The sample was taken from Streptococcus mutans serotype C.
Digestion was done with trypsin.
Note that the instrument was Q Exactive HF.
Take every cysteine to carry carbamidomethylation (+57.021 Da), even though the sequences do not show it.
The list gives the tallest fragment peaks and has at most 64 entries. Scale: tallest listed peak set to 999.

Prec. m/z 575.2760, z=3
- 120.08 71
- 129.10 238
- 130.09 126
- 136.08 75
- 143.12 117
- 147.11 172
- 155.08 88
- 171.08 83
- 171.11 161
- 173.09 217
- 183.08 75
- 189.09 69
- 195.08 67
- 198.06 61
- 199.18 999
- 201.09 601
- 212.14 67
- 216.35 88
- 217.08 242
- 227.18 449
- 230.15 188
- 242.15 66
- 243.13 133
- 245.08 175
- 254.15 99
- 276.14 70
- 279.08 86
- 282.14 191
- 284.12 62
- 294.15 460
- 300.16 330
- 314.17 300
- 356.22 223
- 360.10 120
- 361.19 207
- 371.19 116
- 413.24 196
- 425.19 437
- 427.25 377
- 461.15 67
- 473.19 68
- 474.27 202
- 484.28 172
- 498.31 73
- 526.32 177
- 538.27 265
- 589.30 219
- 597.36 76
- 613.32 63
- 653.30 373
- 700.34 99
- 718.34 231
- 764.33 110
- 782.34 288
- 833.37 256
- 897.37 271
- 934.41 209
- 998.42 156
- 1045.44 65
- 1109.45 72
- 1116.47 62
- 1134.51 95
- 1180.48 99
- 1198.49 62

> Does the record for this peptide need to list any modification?
Yes. Mods: oxidation on M14.

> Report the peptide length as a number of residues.
15 residues long.

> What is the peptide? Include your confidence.
- LIEAVAETDEDLMM[Oxidation]K, probability 99%

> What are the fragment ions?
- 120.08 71 [none]
- 129.10 238 [y1-H2O]
- 130.09 126 [y1-NH3]
- 136.08 75 [none]
- 143.12 117 [int. AV-CO]
- 147.11 172 [y1]
- 155.08 88 [none]
- 171.08 83 [none]
- 171.11 161 [int. AV]
- 173.09 217 [int. EA-CO]
- 183.08 75 [int. EA-H2O]
- 189.09 69 [int. TD-CO]
- 195.08 67 [none]
- 198.06 61 [none]
- 199.18 999 [a2]
- 201.09 601 [int. EA]
- 212.14 67 [none]
- 216.35 88 [none]
- 217.08 242 [int. TD]
- 227.18 449 [b2]
- 230.15 188 [y2-CH4SO]
- 242.15 66 [int. AVA]
- 243.13 133 [int. IE]
- 245.08 175 [int. DE]
- 254.15 99 [none]
- 276.14 70 [y2-H2O]
- 279.08 86 [int. MM[Oxidation]]
- 282.14 191 [int. EAV-H2O]
- 284.12 62 [none]
- 294.15 460 [y2]
- 300.16 330 [int. EAV]
- 314.17 300 [int. IEA]
- 356.22 223 [b3]
- 360.10 120 [int. DED]
- 361.19 207 [y3-CH4SO]
- 371.19 116 [int. EAVA]
- 413.24 196 [int. IEAV]
- 425.19 437 [y3]
- 427.25 377 [b4]
- 461.15 67 [int. TDED]
- 473.19 68 [int. DEDL]
- 474.27 202 [y4-CH4SO]
- 484.28 172 [none]
- 498.31 73 [none]
- 526.32 177 [b5]
- 538.27 265 [y4]
- 589.30 219 [y5-CH4SO]
- 597.36 76 [b6]
- 613.32 63 [none]
- 653.30 373 [y5]
- 700.34 99 [none]
- 718.34 231 [y6-CH4SO]
- 764.33 110 [y6-H2O]
- 782.34 288 [y6]
- 833.37 256 [y7-CH4SO]
- 897.37 271 [y7]
- 934.41 209 [y8-CH4SO]
- 998.42 156 [y8]
- 1045.44 65 [none]
- 1109.45 72 [y9-H2O]
- 1116.47 62 [none]
- 1134.51 95 [none]
- 1180.48 99 [y10-H2O]
- 1198.49 62 [y10]

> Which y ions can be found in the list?
y1, y2, y3, y4, y5, y6, y7, y8 and y10.

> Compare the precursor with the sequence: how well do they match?
With a calculated m/z of 575.2758, the error comes to +0.3 ppm.